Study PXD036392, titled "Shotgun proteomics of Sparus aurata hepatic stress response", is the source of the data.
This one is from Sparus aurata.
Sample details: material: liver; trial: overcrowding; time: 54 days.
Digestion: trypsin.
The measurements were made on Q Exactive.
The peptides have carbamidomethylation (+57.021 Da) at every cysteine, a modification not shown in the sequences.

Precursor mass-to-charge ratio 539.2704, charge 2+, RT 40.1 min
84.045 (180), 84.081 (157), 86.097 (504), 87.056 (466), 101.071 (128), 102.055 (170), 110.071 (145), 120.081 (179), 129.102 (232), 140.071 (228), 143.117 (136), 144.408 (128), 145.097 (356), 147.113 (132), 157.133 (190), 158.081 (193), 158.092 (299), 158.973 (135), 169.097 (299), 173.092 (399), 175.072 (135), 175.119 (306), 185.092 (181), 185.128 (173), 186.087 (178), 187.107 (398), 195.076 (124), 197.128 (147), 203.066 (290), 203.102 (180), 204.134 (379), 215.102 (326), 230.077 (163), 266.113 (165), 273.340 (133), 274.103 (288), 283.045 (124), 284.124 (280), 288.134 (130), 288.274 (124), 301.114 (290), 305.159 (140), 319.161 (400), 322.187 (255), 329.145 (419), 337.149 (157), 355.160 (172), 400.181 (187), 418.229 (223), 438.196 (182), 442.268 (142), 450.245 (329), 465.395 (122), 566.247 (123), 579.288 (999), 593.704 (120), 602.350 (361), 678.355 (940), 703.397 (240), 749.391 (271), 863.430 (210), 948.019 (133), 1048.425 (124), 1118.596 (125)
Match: VDNAVEQFR
Certainty: confident, 99%
Next best: none
Backbone bonds with an ion: 7 of 8; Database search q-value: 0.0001; Taxon: Sparus aurata; Order taken from the database: V1-D2
Marked peaks:
imm(E-H2O)	84.045
imm(N)	87.056
imm(Q)	101.071
imm(E)	102.055
imm(F)	120.081
y(1)-NH3+	158.092
y(1)+	175.119
a(2)+	187.107
b(2)+	215.102
int(DNA)	301.114
y(2)-NH3+	305.159
y(2)+	322.187
b(3)+	329.145
b(4)+	400.181
y(3)+	450.245
y(4)+	579.288
y(5)+	678.355
y(6)+	749.391
y(7)+	863.430